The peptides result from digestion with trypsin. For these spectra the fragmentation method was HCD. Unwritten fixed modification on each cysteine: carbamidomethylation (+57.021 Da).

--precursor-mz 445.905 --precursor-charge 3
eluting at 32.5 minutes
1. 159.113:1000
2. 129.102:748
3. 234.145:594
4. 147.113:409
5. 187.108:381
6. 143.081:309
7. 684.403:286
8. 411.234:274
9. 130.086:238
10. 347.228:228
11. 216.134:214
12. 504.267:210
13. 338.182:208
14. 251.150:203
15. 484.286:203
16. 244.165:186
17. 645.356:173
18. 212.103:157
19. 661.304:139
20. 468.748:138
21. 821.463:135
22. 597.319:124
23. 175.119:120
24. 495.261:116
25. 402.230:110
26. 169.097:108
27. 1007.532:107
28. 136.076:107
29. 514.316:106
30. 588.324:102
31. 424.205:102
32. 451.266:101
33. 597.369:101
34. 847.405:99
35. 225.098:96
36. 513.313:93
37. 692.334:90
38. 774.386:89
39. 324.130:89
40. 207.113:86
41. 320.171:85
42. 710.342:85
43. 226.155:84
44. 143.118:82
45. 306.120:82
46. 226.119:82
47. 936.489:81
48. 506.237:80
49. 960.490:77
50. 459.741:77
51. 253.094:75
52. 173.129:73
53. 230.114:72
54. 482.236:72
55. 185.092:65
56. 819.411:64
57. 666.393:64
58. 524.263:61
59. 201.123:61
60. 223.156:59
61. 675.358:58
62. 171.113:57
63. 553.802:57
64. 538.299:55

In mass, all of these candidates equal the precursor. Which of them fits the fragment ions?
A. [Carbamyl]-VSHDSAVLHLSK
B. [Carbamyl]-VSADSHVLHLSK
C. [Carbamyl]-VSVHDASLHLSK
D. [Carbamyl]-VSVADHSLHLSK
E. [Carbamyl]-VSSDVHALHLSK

[Carbamyl]-VSVADHSLHLSK (D).

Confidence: firm, 99%
Explained peaks: y1-H2O (129.102); y1-NH3 (130.086); b1 (143.081); VA-CO internal (143.118); y1 (147.113); SV-CO internal (159.113); SV-H2O internal (169.097); VA internal (171.113); SL-CO internal (173.129); SV internal (187.108); SL internal (201.123); b2-H2O (212.103); y2-H2O (216.134); LH-CO internal (223.156); HS internal (225.098); b2 (230.114); y2 (234.145); LH internal (251.150); DH internal (253.094); HSL-H2O internal (320.171); ADH internal (324.130); HSL internal (338.182); y3 (347.228); y7-H2O(2+) (402.230); y7(2+) (411.234); SLHL internal (451.266); y8-H2O(2+) (459.741); y8(2+) (468.748); y4 (484.286); y9-H2O(2+) (495.261); y9(2+) (504.267); y10(2+) (553.802); y11(2+) (597.319); y5 (597.369); y6-H2O (666.393); y6 (684.403); y7 (821.463); y8 (936.489); y9 (1007.532)